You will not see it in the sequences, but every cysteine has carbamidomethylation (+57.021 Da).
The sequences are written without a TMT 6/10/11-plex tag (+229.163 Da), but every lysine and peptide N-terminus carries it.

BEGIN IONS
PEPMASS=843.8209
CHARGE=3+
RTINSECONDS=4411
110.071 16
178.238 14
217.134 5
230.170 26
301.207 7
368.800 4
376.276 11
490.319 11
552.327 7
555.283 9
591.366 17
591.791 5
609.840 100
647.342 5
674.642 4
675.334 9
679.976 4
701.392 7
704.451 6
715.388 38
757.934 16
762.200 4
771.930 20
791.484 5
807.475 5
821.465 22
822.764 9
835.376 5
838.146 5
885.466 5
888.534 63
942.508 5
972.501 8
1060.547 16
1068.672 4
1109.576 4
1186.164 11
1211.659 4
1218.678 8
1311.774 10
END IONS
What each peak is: 376.276 (y1 +K) | 490.319 (y2 +N) | 591.366 (y3 +T) | 704.451 (y4 +I) | 791.484 (y5 +S) | 888.534 (y6 +P) | 1311.774 (y10) | 301.207 (b1 +A) | 552.327 (b7++) | 1218.678 (b8 +D) | 609.840 (b8++) | 715.388 (b10++ +PN) | 771.930 (b11++ +L) | 821.465 (b12++ +V) | 838.146 (p-NH3+++) | 230.170 (cleaved tag)
Interpretation: AASGTKEDPNLVPSITNK
Probability correct: 0.99
Modifications: only the fixed ones
Mass error: -0.4 ppm
Cleavages seen: 11 of 17
From protein: Cytochrome c oxidase subunit 5B, mitochondrial (COX5B, A0ABI7XDT4)
Residues whose order the peaks leave open: A2-E7, P9-N10

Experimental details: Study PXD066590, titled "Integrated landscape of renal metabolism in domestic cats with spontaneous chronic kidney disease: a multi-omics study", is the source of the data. The sample was prepared from Felis catus. Recorded for this sample: material: kidney medulla. enzyme=trypsin. Mass spectrometer: Orbitrap Fusion Lumos.